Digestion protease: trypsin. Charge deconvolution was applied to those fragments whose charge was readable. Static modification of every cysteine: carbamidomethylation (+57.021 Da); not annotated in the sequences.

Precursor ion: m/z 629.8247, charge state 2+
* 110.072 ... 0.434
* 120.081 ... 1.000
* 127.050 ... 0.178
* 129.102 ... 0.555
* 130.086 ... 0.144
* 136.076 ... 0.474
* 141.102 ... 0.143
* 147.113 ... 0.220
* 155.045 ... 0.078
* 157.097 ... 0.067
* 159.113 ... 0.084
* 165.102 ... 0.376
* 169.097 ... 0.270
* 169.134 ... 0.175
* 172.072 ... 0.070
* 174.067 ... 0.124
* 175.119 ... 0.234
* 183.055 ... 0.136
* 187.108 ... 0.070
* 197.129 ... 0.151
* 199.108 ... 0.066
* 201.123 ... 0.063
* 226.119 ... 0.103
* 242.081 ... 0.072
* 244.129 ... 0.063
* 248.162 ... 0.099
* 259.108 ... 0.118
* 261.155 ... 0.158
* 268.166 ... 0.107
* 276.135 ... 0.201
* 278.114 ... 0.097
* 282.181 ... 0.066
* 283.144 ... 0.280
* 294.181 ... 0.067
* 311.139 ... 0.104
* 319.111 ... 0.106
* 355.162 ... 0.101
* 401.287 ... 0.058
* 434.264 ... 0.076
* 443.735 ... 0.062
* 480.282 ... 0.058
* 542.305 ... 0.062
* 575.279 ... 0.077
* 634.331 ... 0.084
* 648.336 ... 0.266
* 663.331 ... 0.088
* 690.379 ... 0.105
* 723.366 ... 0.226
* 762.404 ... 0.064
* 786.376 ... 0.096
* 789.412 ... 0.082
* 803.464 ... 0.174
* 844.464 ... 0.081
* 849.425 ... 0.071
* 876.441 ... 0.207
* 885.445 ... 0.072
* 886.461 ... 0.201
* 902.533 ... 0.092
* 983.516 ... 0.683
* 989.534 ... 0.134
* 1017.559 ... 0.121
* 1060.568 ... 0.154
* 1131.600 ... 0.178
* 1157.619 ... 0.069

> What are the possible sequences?
FQPPTLAQDNK
Match confidence: 99%
Also possible: -

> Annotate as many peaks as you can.
120.08 imm. F
983.52 y9+
129.10 y1-H2O+
147.11 y1+
276.14 b2+
886.46 y8+
261.16 y2+
130.09 y1-NH3+
259.11 b2-NH3+
789.41 y7+
575.28 y5+
244.13 y2-NH3+
443.74 y8++
480.28 int PPTLA

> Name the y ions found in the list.
y1, y2, y5, y7, y8 and y9.

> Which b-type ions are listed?
b2.